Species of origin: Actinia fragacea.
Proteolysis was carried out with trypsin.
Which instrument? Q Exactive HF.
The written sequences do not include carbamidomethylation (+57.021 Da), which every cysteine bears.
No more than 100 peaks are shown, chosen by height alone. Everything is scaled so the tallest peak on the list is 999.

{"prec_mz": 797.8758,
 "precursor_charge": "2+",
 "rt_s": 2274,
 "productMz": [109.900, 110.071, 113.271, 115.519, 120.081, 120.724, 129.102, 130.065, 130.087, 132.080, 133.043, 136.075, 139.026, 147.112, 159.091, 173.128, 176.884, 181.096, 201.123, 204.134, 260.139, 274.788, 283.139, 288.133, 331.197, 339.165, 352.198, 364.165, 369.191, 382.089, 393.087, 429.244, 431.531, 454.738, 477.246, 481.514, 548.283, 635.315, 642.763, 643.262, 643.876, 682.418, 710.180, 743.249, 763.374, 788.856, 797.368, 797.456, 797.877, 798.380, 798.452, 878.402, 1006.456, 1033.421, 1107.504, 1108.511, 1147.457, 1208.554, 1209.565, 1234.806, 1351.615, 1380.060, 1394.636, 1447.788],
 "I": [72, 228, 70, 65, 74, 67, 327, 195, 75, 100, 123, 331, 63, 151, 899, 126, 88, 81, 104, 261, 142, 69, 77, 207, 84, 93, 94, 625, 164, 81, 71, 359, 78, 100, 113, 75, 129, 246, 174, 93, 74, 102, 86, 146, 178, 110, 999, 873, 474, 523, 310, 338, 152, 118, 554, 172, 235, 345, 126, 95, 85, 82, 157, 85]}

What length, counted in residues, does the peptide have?
Peptide length = 14 residues.

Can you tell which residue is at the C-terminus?
Lysine, i.e. K.

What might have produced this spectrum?
VTWTTQDQSAICGK
Match confidence: good, 90%

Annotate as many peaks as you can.
159.091: W immonium, 364.165: y3, 1107.504: y10, 798.380: precursor²⁺+i, 797.877: precursor²⁺, 1208.554: y11, 878.402: y8, 129.102: y1-H2O, 204.134: y2, 635.315: y6, 288.133: int(TW), 763.374: y7, 1108.511: y10+i, 369.191: b3-H2O, 1394.636: y12, 1006.456: y9, 147.112: y1, 260.139: int(TW-CO), 548.283: y5, 173.128: a2, 1209.565: y11+i, 133.043: C(cam) immonium, 477.246: y4, 201.123: b2, 130.087: y1-NH3